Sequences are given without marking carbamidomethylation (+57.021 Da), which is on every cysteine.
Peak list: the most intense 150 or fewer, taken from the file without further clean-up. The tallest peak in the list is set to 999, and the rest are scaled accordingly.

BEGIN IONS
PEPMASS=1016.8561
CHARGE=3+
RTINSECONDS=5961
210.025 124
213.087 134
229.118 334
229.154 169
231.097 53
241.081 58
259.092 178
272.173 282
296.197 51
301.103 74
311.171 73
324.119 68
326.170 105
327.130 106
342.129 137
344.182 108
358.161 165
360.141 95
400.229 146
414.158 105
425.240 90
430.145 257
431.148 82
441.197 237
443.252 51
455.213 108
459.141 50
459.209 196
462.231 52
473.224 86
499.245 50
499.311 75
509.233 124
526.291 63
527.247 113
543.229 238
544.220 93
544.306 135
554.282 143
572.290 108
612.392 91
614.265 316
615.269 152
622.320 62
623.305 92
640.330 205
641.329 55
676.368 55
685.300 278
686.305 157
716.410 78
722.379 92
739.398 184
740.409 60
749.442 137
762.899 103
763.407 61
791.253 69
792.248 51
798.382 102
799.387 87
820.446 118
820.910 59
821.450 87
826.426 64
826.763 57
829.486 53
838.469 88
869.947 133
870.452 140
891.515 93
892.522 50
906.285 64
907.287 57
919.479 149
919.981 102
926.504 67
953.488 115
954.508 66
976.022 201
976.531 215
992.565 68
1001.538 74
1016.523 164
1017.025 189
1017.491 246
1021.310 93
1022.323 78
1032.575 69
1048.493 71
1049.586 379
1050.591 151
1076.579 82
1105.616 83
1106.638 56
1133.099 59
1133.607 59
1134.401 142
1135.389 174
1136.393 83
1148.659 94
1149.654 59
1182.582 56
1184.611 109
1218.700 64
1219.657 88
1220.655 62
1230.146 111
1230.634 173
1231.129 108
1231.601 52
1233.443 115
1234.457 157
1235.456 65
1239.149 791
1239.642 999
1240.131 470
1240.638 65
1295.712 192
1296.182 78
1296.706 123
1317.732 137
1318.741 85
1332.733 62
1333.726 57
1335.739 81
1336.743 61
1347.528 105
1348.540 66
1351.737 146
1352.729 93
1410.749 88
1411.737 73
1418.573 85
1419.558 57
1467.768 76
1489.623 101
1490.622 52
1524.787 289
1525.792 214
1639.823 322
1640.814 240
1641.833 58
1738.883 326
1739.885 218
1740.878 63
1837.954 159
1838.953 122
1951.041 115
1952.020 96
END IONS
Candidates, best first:
  VEETLPDNSILVVDGGDFVGTAAHLVQPR 99%
Modifications: none
Calculated mass: 3047.5564 Da
Error: -3.2 ppm
Protein: 2-hydroxyacyl-CoA lyase 2 (ILVBL, A1L0T0)
Position in protein: 454-482
Measured neutral mass: 3047.546 Da
Marked peaks: 272.173 is y(2), 400.229 is y(3), 749.442 is y(6), 891.515 is y(8), 992.565 is y(9), 1049.586 is y(10), 1148.659 is y(11), 1295.712 is y(12), 1410.749 is y(13), 1467.768 is y(14), 762.899 is y(15)²⁺, 1639.823 is y(16), 1738.883 is y(17), 869.947 is y(17)²⁺, 1837.954 is y(18), 919.479 is y(18)²⁺, 1951.041 is y(19), 976.022 is y(19)²⁺, 1032.575 is y(20)²⁺, 1133.099 is y(22)²⁺, 1239.149 is y(24)²⁺, 229.118 is b(2), 358.161 is b(3), 459.209 is b(4), 572.290 is b(5), 1524.787 is b(14), 1230.146 is y(24)-H2O²⁺, 441.197 is b(4)-H2O, 554.282 is b(5)-H2O, 213.087 is int. PD, 231.097 is int. ET, 241.081 is int. EE-H2O, 259.092 is int. EE, 326.170 is int. LPD, 327.130 is int. PDN, 342.129 is int. EET-H2O, 344.182 is int. ETL, 360.141 is int. EET, 473.224 is int. EETL, 527.247 is int. PDNSI, 640.330 is int. PDNSIL, 641.329 is int. PDNSIL isotope, 763.407 is y(15)²⁺ isotope, 870.452 is y(17)²⁺ isotope, 892.522 is y(8) isotope, 919.981 is y(18)²⁺ isotope, 976.531 is y(19)²⁺ isotope, 1050.591 is y(10) isotope, 1133.607 is y(22)²⁺ isotope, 1149.654 is y(11) isotope, 1239.642 is y(24)²⁺ isotope, 1296.706 is y(12) isotope, 1525.792 is b(14) isotope, 1640.814 is y(16) isotope, 1739.885 is y(17) isotope, 1740.878 is y(17) 2nd isotope, 1838.953 is y(18) isotope

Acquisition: Sample: Homo sapiens. Experimental condition: material: lung tissue; clinical group: adjacent non-malignant lung tissue; method: nanoLC-MS/MS, Q Exactive Plus, data-dependent, label-free. Fragmentation method: HCD.